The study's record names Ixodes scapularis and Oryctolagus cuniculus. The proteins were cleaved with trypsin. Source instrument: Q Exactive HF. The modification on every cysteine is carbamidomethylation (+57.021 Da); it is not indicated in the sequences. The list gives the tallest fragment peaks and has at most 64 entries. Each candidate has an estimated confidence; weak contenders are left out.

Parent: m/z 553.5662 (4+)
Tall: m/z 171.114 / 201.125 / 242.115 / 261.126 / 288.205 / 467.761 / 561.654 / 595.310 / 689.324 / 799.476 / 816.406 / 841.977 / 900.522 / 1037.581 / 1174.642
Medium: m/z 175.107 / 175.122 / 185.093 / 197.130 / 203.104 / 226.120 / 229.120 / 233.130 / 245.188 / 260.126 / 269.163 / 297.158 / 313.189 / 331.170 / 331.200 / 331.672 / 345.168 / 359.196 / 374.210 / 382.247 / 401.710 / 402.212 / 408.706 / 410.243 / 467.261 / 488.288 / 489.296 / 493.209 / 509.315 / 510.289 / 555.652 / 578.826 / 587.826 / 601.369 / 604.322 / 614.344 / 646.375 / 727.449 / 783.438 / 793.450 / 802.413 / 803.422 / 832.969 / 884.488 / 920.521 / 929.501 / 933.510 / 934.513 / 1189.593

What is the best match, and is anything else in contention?
1. AVTTGVPGAALVHHTPTLAELR [99%]

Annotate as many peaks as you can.
171.11 = b2, 175.12 = y1, 226.12 = internal PGA, 242.12 = internal TTG-18, 260.13 = internal TTG, 288.21 = y2, 297.16 = internal PGAA, 313.19 = internal GAAL, 359.20 = internal VTTG, 410.24 = internal PGAAL, 488.29 = y4, 509.32 = internal PGAALV, 510.29 = y14^3+, 561.65 = y16^3+, 578.83 = b13-18^2+, 587.83 = b13^2+, 601.37 = y5, 793.45 = y15^2+, 799.48 = y7, 832.97 = y16-18^2+, 841.98 = y16^2+, 900.52 = y8, 920.52 = b11-18, 1037.58 = y9, 1174.64 = b13

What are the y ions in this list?
y1, y2, y4, y5, y7, y8, y9, y14, y15 and y16.

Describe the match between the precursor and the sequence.
We calculate m/z 553.5616, so the error is +8.4 ppm.

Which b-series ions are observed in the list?
b2 and b13.